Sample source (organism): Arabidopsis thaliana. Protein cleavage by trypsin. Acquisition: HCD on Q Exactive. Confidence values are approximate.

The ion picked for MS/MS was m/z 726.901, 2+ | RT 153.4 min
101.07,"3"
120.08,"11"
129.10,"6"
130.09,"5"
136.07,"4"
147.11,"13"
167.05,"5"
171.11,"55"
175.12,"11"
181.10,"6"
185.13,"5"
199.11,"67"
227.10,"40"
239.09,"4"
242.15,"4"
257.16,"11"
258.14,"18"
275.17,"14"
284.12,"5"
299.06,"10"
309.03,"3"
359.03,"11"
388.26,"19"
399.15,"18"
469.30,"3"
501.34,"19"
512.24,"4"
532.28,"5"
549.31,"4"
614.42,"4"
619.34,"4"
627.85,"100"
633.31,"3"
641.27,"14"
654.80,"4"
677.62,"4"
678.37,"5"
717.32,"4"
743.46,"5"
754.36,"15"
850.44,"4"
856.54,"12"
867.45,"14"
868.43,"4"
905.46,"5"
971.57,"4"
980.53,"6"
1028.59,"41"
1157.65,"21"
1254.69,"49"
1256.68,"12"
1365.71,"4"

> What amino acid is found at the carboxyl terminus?
Lysine (K).

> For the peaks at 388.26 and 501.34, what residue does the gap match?
Gap 113.08: leucine or isoleucine (L/I), residue mass 113.08.

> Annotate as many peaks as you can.
* 101.07 = imm. Q
* 129.10 = y1-18
* 130.09 = y1-17
* 147.11 = y1
* 171.11 = a2
* 181.10 = b2-18
* 199.11 = b2
* 227.10 = internal-PE
* 242.15 = internal-LQ
* 257.16 = y2-18
* 258.14 = y2-17
* 275.17 = y2
* 284.12 = internal-PEG
* 388.26 = y3
* 399.15 = internal-PEGD
* 469.30 = internal-LEIL
* 501.34 = y4
* 512.24 = internal-PEGDL
* 614.42 = y5
* 619.34 = y11-17^2
* 627.85 = y11^2
* 678.37 = y12^2
* 743.46 = y6
* 856.54 = y7
* 971.57 = y8
* 1028.59 = y9
* 1157.65 = y10
* 1254.69 = y11

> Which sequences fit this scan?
{"PTPEGDLEILLQK": "99%"}